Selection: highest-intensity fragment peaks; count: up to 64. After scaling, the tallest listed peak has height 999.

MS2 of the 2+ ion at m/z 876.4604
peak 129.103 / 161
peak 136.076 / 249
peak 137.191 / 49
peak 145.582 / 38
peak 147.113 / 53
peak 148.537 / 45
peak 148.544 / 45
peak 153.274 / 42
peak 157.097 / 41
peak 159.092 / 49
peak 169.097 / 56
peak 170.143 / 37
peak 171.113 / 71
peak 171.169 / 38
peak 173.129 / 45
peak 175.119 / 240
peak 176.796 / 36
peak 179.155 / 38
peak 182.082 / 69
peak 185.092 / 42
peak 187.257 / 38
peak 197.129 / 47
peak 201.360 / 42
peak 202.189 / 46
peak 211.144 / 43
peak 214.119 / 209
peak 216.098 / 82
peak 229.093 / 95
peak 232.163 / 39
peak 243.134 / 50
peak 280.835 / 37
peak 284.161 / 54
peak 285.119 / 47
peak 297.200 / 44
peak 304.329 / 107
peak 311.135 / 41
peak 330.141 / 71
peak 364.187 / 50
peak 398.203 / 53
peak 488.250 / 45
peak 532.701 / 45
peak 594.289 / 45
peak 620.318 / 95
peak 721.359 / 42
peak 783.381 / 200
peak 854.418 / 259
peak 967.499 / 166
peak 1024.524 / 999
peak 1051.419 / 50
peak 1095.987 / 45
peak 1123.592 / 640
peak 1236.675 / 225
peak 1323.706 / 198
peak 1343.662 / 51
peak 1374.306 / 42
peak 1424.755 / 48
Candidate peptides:
- VNNTSLVGLAYTQCLR (secure, 99%)
Modifications: none
Molecular formula: C75H126N22O24S
Precursor mass error: +1.5 ppm
Explained intensity: 70%
Interpreted peaks: [(1024.524, "y9"), (1123.592, "y10"), (854.418, "y7"), (136.076, "immonium Y"), (175.119, "y1"), (1236.675, "y11"), (214.119, "b2"), (783.381, "y6"), (1323.706, "y12"), (967.499, "y8"), (129.103, "internal VG-CO"), (620.318, "y5"), (229.093, "internal NN"), (216.098, "internal NT"), (330.141, "internal NNT"), (171.113, "internal GL"), (1424.755, "y13"), (311.135, "b3-NH3"), (157.097, "internal VG")]

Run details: Cleavage enzyme: trypsin. Acquired on Q Exactive.